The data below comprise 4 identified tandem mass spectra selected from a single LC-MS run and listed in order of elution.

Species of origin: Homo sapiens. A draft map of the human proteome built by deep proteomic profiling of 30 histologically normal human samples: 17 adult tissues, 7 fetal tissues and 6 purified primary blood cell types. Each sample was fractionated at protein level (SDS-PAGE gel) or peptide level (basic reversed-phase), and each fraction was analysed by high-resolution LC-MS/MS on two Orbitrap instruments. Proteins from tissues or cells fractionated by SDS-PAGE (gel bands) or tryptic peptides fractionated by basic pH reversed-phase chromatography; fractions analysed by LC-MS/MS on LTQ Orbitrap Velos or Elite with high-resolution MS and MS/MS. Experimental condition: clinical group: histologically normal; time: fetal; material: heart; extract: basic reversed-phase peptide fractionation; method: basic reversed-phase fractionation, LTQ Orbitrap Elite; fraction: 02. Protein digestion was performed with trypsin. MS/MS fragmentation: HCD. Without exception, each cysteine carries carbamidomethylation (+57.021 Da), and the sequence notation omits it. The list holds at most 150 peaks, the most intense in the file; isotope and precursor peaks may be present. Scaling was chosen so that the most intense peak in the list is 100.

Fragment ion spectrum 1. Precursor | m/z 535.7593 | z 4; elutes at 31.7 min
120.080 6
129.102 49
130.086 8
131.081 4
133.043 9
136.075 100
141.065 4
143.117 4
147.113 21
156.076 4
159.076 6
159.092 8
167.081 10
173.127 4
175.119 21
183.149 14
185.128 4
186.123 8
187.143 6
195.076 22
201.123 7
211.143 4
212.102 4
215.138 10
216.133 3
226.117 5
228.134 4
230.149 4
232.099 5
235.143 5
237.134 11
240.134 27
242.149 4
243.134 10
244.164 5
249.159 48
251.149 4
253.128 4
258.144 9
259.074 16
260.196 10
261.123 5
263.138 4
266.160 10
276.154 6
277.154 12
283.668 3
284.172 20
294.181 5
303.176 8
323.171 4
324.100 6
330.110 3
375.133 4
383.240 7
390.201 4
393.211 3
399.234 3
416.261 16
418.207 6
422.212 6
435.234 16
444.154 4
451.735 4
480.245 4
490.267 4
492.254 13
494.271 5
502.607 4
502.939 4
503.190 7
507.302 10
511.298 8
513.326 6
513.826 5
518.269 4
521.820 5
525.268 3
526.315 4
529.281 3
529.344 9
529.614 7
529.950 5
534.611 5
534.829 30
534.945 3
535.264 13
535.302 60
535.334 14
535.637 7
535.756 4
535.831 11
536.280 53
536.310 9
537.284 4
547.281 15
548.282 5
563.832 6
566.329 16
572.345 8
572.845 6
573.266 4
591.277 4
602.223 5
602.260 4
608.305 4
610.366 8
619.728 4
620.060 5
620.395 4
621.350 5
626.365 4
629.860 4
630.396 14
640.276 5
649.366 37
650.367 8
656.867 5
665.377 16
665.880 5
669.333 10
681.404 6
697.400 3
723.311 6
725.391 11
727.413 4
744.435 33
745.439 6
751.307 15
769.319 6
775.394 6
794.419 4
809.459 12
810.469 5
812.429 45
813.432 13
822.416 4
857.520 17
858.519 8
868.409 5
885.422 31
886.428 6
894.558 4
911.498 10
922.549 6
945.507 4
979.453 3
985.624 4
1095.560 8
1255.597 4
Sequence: YLETSKYCPICDVQVHK
Reliability: 0.99
Close rivals: -
What each peak is: y1-H2O at 129.102; y1-NH3 at 130.086; C(cam) immonium at 133.043; Y immonium at 136.075; y1 at 147.113; a2 at 249.159; y2-H2O at 266.160; b2 at 277.154; y2 at 284.172; CDV internal at 375.133; y3 at 383.240; TSKY internal at 480.245; y4-NH3 at 494.271; CDVQ internal at 503.190; y4 at 511.298; precursor 4+ at 535.756; y5 at 610.366; y6 at 725.391; b7-NH3 at 868.409; y9 at 1095.560; b10 at 1255.597

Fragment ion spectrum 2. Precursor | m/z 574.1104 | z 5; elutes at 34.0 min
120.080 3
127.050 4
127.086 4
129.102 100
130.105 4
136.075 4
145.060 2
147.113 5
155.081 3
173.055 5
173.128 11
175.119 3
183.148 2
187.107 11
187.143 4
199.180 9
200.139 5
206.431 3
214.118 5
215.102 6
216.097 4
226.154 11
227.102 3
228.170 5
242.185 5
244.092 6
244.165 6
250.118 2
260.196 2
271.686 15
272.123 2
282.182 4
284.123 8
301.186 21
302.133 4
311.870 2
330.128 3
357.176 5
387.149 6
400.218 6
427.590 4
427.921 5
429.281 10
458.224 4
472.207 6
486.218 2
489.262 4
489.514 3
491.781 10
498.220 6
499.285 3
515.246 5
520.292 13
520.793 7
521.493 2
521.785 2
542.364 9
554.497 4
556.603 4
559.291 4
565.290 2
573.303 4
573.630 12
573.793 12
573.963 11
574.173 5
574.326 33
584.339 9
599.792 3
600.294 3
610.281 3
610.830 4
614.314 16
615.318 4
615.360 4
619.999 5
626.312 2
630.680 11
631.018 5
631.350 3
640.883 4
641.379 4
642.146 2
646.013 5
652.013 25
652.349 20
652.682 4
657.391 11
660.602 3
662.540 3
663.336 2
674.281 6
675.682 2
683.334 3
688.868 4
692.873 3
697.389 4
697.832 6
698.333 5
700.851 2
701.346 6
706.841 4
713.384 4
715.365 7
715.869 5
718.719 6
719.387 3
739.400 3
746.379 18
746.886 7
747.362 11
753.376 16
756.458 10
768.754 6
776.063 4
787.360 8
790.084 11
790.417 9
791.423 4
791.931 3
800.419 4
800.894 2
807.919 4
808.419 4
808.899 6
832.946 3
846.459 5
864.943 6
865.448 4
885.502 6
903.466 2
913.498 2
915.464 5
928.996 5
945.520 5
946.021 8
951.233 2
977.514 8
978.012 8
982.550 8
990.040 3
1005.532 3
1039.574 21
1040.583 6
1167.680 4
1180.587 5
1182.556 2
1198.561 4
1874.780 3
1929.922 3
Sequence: VKGDVDVSLPKM(ox)EGDLKGPEVDIKGPK
Reliability: 0.99
Close rivals: -
What each peak is: y1-H2O at 129.102; y1-H2O isotope at 130.105; y1 at 147.113; y2-H2O at 226.154; b2 at 228.170; y2 at 244.165; y5 2+ at 271.686; GDV internal at 272.123; GPE internal at 284.123; y3 at 301.186; DVS internal at 302.133; DVD internal at 330.128; GDVD internal at 387.149; b4 at 400.218; y12 3+ at 427.590; y12 3+ isotope at 427.921; y4 at 429.281; y9 2+ at 491.781; b5 at 499.285; y10 2+ at 520.292; y10 2+ isotope at 520.793; y5 at 542.364; y11 2+ at 584.339; b6 at 614.314; b6 isotope at 615.318; y12 2+ at 640.883; y12 2+ isotope at 641.379; y18 3+ at 652.013; y18 3+ isotope at 652.349; y18 3+ 2nd isotope at 652.682; y6 at 657.391; PKM(ox)EGD internal at 674.281; b7 at 713.384; y20 3+ at 718.719; y7 at 756.458; y22 3+ at 790.084; y22 3+ isotope at 790.417; b8 at 800.419; y16-CH4SO 2+ at 832.946; y16 2+ at 864.943; y16 2+ isotope at 865.448; y8 at 885.502; b9 at 913.498; y17 2+ at 928.996; y18-CH4SO 2+ at 945.520; y18-CH4SO 2+ isotope at 946.021; y18 2+ at 977.514; y18 2+ isotope at 978.012; y9 at 982.550; y10 at 1039.574; y10 isotope at 1040.583; y11 at 1167.680

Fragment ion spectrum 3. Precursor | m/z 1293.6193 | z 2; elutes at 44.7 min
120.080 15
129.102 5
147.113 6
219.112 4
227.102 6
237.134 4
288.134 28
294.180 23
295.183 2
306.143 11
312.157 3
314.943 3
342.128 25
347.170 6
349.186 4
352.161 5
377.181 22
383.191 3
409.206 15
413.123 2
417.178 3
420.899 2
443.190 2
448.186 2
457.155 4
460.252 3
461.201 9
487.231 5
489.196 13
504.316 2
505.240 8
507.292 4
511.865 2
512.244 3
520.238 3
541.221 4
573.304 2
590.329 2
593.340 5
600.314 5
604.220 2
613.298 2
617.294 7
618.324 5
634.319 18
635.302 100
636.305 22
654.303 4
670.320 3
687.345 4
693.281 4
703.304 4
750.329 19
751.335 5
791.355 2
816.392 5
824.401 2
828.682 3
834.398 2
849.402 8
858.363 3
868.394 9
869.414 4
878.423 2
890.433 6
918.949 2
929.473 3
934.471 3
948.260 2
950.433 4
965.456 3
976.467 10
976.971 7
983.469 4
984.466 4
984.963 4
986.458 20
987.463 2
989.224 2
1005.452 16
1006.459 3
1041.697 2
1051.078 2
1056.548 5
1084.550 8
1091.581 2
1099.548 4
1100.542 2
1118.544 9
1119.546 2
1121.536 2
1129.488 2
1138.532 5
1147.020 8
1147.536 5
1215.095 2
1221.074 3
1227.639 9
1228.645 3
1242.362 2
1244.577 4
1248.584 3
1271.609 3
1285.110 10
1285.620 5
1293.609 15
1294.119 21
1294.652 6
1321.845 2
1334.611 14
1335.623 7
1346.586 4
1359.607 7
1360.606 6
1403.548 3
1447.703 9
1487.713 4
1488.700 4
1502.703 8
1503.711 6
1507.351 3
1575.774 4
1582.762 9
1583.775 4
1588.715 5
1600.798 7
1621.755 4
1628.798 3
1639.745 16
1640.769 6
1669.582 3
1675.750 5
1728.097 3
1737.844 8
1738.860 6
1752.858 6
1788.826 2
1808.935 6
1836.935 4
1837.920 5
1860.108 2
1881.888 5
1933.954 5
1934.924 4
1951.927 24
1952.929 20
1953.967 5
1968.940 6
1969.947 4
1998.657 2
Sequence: GTFAQLSELHCDKLHVDPEN(deam)FK
Reliability: 0.99
Close rivals: -
What each peak is: F immonium at 120.080; y1-H2O at 129.102; y1 at 147.113; FA internal at 219.112; PE internal at 227.102; HV internal at 237.134; b3-H2O at 288.134; y2 at 294.180; y2 isotope at 295.183; b3 at 306.143; VDP internal at 312.157; DPE internal at 342.128; FAQ internal at 347.170; a4 at 349.186; HVD internal at 352.161; b4 at 377.181; y3 at 409.206; HCD internal at 413.123; DPEN(deam) internal at 457.155; FAQL internal at 460.252; b5-H2O at 487.231; PEN(deam)F internal at 489.196; b5 at 505.240; y4-H2O at 520.238; HCDK internal at 541.221; a6 at 590.329; b6-H2O at 600.314; y5-H2O at 617.294; b6 at 618.324; y5 at 635.302; y5 isotope at 636.305; b7-H2O at 687.345; y6 at 750.329; y6 isotope at 751.335; b8-H2O at 816.392; b8 at 834.398; y7 at 849.402; y14-NH3 2+ at 868.394; b15 2+ at 869.414; b16 2+ at 918.949; b9-H2O at 929.473; b17 2+ at 976.467; b17 2+ isotope at 976.971; y8 at 986.458; y8 isotope at 987.463; a10 at 1056.548; b10 at 1084.550; y9 at 1099.548; y9 isotope at 1100.542; b20-NH3 2+ at 1138.532; b20 2+ at 1147.020; y10 at 1227.639; y10 isotope at 1228.645; b11 at 1244.577; precursor-NH3 2+ at 1285.110; precursor-NH3 2+ isotope at 1285.620; b12 at 1359.607; b12 isotope at 1360.606; b13 at 1487.713; y12 at 1502.703; y12 isotope at 1503.711; b14-H2O at 1582.762; b14-H2O isotope at 1583.775; b14 at 1600.798; y13-H2O at 1621.755; y13 at 1639.745; b15 at 1737.844; b15 isotope at 1738.860; y14 at 1752.858; b16 at 1836.935; y15 at 1881.888; b17-H2O at 1933.954; b17-NH3 at 1934.924; b17 at 1951.927; b17 isotope at 1952.929; y16 at 1968.940; y16 isotope at 1969.947

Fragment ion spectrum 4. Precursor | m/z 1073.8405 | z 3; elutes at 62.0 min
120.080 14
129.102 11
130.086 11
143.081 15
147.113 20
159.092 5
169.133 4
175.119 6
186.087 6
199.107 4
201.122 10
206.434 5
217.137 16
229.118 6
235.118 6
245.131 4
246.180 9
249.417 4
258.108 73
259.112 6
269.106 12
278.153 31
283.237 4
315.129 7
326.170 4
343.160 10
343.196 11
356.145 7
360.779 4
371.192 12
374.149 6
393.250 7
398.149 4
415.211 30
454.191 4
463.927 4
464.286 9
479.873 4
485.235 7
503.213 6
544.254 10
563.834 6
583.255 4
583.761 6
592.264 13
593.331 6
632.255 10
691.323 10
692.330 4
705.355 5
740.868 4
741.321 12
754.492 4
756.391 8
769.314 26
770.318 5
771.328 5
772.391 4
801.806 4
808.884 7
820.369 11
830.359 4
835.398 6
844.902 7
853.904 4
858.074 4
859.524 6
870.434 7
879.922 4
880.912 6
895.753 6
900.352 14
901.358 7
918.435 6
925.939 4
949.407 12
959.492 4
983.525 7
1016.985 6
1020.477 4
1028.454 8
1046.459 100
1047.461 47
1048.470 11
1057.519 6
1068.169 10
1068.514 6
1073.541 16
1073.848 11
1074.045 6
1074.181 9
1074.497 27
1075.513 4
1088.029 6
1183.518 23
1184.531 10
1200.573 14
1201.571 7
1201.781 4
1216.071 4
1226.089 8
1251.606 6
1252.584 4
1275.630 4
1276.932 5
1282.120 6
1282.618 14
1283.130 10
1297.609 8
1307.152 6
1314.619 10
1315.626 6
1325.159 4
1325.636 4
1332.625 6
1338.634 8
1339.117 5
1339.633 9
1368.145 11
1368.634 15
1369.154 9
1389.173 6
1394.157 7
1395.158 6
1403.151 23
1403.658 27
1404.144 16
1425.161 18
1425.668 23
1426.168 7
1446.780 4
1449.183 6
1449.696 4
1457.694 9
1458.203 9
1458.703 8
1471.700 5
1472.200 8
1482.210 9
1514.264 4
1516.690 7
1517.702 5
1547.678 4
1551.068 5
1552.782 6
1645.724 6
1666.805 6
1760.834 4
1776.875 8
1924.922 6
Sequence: AADLNGDLTATREEFTAFLHPEEFEHMK
Reliability: 0.99
Close rivals: -
What each peak is: F immonium at 120.080; y1-H2O at 129.102; y1-NH3 at 130.086; b2 at 143.081; y1 at 147.113; DL-CO internal at 201.122; DL internal at 229.118; HP internal at 235.118; b3 at 258.108; b3 isotope at 259.112; HM internal at 269.106; y2 at 278.153; DLN internal at 343.160; a4 at 343.196; PEE internal at 356.145; b4 at 371.192; EHM internal at 398.149; y3 at 415.211; b5 at 485.235; PEEF internal at 503.213; y4 at 544.254; y9-H2O 2+ at 583.255; y9 2+ at 592.264; PEEFE internal at 632.255; y5 at 691.323; y5 isotope at 692.330; PEEFEH internal at 769.314; PEEFEH internal isotope at 770.318; PEEFEH internal 2nd isotope at 771.328; y6 at 820.369; b17-H2O 2+ at 879.922; y7 at 949.407; y8-H2O at 1028.454; y8 at 1046.459; y8 isotope at 1047.461; y8 2nd isotope at 1048.470; precursor-NH3 3+ at 1068.169; y9 at 1183.518; y9 isotope at 1184.531; b22 2+ at 1200.573; y21 2+ at 1282.120; y21 2+ isotope at 1282.618; y21 2+ 2nd isotope at 1283.130; b24 2+ at 1338.634; y22 2+ at 1339.633; y23 2+ at 1368.145; b25-H2O 2+ at 1394.157; b25 2+ at 1403.151; b25 2+ isotope at 1403.658; y24 2+ at 1425.161; y24 2+ isotope at 1425.668; y24 2+ 2nd isotope at 1426.168; b14 at 1457.694; b14 isotope at 1458.703